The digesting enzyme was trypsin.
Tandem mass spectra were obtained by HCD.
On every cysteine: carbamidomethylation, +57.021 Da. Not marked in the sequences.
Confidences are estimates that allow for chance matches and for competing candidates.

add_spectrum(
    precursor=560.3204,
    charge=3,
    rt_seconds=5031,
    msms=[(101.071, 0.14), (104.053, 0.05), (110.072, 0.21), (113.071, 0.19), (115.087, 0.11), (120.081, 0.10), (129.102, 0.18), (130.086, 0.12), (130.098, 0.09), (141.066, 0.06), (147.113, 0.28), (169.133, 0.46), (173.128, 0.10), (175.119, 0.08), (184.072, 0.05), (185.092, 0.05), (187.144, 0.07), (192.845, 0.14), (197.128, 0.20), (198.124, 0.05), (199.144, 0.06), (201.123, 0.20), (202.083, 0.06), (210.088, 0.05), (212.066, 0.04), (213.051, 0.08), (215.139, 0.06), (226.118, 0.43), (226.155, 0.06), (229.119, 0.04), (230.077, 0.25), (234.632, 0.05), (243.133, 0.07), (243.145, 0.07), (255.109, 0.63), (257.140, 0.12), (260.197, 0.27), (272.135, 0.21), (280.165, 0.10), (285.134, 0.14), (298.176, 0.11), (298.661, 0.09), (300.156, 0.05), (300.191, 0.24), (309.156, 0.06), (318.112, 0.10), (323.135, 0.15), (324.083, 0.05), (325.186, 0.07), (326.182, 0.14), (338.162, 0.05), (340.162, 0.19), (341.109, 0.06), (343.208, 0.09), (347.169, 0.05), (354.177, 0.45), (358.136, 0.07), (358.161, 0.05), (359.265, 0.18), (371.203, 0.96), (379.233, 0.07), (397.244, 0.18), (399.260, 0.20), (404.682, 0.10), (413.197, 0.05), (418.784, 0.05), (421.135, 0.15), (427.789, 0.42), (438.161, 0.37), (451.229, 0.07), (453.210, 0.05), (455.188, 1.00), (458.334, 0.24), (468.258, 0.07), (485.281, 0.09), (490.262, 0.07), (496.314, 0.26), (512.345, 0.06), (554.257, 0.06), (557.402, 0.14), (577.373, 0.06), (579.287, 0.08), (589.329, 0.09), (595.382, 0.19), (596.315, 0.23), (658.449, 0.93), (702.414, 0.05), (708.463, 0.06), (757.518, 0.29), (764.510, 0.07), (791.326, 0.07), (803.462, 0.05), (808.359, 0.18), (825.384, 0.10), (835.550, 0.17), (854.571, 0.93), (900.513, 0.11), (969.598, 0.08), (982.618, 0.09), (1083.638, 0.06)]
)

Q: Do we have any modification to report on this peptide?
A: Yes, the following: deamidation on N2.

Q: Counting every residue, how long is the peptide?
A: 15 residues long.

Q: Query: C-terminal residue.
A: K (lysine).

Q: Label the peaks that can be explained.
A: 101.071 imm. Q, 129.102 y1-H2O, 130.086 y1-NH3, 147.113 y1, 169.133 internal VP-CO, 173.128 internal VT-CO, 197.128 internal VP, 199.144 internal VV, 201.123 internal VT, 202.083 internal ND-CO, 226.118 b4-NH3^2+, 230.077 internal ND, 234.632 b4^2+, 255.109 b2-NH3, 260.197 y2, 272.135 b2, 280.165 internal PVT-H2O, 298.176 internal PVT, 298.661 b5^2+, 300.191 internal VTV, 325.186 internal VPQ, 340.162 internal PQN, 343.208 a3, 347.169 b6-NH3^2+, 354.177 b3-NH3, 358.136 internal QND, 359.265 y3, 371.203 b3, 397.244 internal PVTV, 399.260 internal VTVV, 404.682 b7-NH3^2+, 413.197 b7^2+, 418.784 y8-H2O^2+, 427.789 y8^2+, 451.229 b4-NH3, 453.210 b8-NH3^2+, 455.188 internal PQND, 458.334 y4, 468.258 b4, 496.314 internal PVTVV, 557.402 y5, 579.287 b5-NH3, 595.382 internal PVTVVV, 596.315 b5, 658.449 y6, 757.518 y7, 808.359 b7-NH3, 825.384 b7, 854.571 y8, 969.598 y9, 1083.638 y10

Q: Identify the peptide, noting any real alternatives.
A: RN(+0.98)VPQNDPVTVVVLK (confidence 0.99)

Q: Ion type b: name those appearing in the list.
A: b2, b3, b4, b5 and b7.

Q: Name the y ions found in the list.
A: y1, y2, y3, y4, y5, y6, y7, y8, y9 and y10.

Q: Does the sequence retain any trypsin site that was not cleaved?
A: The number of missed sites is 1: after R1.